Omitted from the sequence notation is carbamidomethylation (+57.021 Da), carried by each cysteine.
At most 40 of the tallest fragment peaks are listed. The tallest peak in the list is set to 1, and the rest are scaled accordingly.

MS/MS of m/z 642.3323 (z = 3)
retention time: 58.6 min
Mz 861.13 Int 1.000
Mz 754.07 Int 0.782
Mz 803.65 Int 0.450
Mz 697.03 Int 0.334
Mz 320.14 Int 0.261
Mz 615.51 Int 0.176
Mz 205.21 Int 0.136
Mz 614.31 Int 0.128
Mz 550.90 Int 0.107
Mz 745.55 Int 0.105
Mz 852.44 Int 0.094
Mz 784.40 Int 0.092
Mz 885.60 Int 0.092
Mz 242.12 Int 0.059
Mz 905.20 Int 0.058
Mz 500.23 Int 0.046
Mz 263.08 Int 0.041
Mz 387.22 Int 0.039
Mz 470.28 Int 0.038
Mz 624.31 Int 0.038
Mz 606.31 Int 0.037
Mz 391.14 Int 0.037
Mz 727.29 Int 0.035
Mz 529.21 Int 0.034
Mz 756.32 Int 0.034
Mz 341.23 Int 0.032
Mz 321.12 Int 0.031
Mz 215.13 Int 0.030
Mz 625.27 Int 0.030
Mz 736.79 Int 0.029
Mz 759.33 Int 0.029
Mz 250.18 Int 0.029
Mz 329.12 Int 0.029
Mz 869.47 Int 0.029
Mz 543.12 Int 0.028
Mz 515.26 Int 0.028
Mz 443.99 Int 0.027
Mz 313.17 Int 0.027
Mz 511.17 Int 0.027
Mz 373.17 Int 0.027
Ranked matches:
  GFDVNYETLIEEIARR - 0.99
Elemental formula: C85H133N23O28; Calculated monoisotopic mass: 1923.9690 Da; Precursor error: +3.1 ppm; Bonds covered: 8 of 15; Protein: Cytidylate kinase (cmk, P38493); Stretches of unproven order: G1-F2, E11-R16
Labelled peaks: 205.21 -> b2+, 313.17 -> y2-H2O+, 320.14 -> b3+, 387.22 -> y6++, 500.23 -> y8++, 550.90 -> y9++, 615.51 -> y10++, 697.03 -> y11++, 754.07 -> y12++, 803.65 -> y13++, 852.44 -> y14-NH3++ or y14-H2O++, 861.13 -> y14++, 869.47 -> y7-NH3+

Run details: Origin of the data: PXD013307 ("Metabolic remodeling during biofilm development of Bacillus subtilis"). Organism(s): Bacillus subtilis subsp. subtilis NCIB 3610 = ATCC 6051 = DSM 10. Conditions of this sample: strain: NCIB 3610; material: pellicle biofilm cells; time: 28 h. Proteolysis: trypsin. The method of fragmentation was HCD. Fragment m/z values are accurate only to about 0.5.